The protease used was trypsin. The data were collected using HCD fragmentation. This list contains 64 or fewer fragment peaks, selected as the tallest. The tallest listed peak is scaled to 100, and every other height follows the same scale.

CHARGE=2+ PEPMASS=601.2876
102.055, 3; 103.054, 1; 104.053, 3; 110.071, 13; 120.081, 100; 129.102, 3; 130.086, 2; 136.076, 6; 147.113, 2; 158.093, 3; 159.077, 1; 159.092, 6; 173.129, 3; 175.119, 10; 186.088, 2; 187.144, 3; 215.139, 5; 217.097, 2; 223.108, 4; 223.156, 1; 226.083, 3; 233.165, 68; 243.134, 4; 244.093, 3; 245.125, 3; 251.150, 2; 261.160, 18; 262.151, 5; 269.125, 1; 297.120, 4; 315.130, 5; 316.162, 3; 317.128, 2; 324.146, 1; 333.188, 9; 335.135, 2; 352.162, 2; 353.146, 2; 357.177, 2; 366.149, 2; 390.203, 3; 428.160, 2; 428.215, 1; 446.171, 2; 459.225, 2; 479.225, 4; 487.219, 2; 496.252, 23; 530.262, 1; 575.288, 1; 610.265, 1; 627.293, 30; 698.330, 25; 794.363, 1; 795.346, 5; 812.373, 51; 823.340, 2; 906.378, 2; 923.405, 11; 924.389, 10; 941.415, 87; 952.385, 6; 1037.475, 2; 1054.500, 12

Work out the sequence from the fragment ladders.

The precursor m/z of 601.2876 at charge 2+ translates to a neutral mass of 1200.561 Da.

From the C-terminus, the y series, with water plus one proton (19.018) as its origin:
y1 175.119: +156.101 = R
y2 262.151: +87.032 = S
y3 333.188: +71.037 = A
y4 496.252: +163.064 = Y
y5 627.293: +131.041 = M
y6 698.330: +71.037 = A
y7 812.373: +114.043 = N
y8 941.415: +129.042 = E
y9 1054.500: +113.085 = L/I
Remaining mass between the last y ion and MH+: 147.07 = F

Stepping through the b ions from the N-terminus, beginning from a proton (1.007):
b2 261.160: +260.153 = a gap that could be F + L/I
b3 390.203: +129.043 = E
b5 575.288: +185.085 = a gap that could be A + N, or G + Q

The peptide comes out as FLENAMYASR, calculated mass 1200.560 Da. Note that the steps do not separate L from I.

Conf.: 0.99
Ion assignments:
y1: 175.119
y2: 262.151
y3: 333.188
y4: 496.252
y5: 627.293
y6: 698.330
y7: 812.373
y8: 941.415
y9: 1054.500
b2: 261.160
b3: 390.203
b5: 575.288
y1-NH3: 158.093
y2-NH3: 245.125
y3-NH3: 316.162
y4-NH3: 479.225
y5-NH3: 610.265
y7-H2O: 794.363
y7-NH3: 795.346
y8-NH3: 924.389
y9-NH3: 1037.475
b4-NH3: 487.219
b8-NH3: 923.405
a2: 233.165
int(AS): 159.077
int(NA): 186.088
int(LE-CO): 215.139
int(EN-H2O): 226.083
int(LE): 243.134
int(EN): 244.093
int(ENA-H2O): 297.120
int(ENA): 315.130
int(NAM): 317.128
int(LEN): 357.177
int(AMY): 366.149
int(LENA): 428.215
int(ENAM): 446.171
immonium E: 102.055
immonium M: 104.053
immonium F: 120.081
immonium Y: 136.076